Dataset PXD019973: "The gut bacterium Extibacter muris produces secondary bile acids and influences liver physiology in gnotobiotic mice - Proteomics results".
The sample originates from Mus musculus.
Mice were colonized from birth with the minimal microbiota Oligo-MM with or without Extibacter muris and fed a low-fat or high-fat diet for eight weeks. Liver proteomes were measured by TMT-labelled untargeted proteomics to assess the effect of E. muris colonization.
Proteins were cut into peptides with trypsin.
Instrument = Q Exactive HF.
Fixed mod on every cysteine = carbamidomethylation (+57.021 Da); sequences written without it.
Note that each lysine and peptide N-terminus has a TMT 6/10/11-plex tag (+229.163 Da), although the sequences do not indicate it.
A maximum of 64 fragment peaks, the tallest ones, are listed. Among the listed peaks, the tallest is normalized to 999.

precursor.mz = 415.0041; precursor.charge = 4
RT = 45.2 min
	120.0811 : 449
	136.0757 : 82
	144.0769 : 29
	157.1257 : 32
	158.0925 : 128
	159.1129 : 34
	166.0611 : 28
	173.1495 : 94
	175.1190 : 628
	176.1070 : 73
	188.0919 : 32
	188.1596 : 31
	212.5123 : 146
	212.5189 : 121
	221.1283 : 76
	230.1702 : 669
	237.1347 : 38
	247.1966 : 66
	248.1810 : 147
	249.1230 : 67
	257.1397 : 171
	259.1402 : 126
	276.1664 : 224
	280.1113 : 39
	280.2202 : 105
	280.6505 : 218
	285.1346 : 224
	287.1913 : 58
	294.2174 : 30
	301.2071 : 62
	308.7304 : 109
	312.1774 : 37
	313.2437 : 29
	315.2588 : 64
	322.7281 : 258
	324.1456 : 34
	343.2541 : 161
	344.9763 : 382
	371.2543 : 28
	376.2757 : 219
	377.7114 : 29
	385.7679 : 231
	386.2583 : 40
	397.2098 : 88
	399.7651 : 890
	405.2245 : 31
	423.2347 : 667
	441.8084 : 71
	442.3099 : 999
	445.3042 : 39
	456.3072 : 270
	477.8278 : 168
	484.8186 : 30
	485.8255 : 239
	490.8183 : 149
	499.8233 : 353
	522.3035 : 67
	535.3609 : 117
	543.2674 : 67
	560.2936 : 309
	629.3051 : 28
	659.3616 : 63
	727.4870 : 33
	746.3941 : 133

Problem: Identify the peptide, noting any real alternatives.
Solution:
1. KGPGISVHFTR: very strong

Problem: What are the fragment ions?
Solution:
- y1, 175.12
- y2, 276.17
- y3, 423.23
- y4, 560.29
- y4²⁺, 280.65
- y5, 659.36
- y6, 746.39
- b1²⁺, 294.22
- b2²⁺, 322.73
- b3²⁺, 371.25
- b4²⁺, 399.77
- b5²⁺, 456.31
- b6²⁺, 499.82
- y1-NH3, 158.09
- y2-NH3, 259.14
- y3-H2O, 405.22
- y4-NH3, 543.27
- b6-H2O²⁺, 490.82
- internal FT-CO, 221.13
- internal VH, 237.13
- internal FT, 249.12
- internal HF-CO, 257.14
- internal HF, 285.13
- Imm-F, 120.08
- intact tag, 230.17

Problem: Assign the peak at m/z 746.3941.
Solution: m/z 746.3941 is identified as y6, representing the last 6 residues (SVHFTR), charge 1+.

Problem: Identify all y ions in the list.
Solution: y1, y2, y3, y4, y5 and y6.

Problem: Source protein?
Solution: Cytochrome P450 7B1 (Cyp7b1, Q60991), residues 331 to 341.

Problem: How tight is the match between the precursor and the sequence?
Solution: With a calculated m/z of 415.0042, the error comes to -0.2 ppm.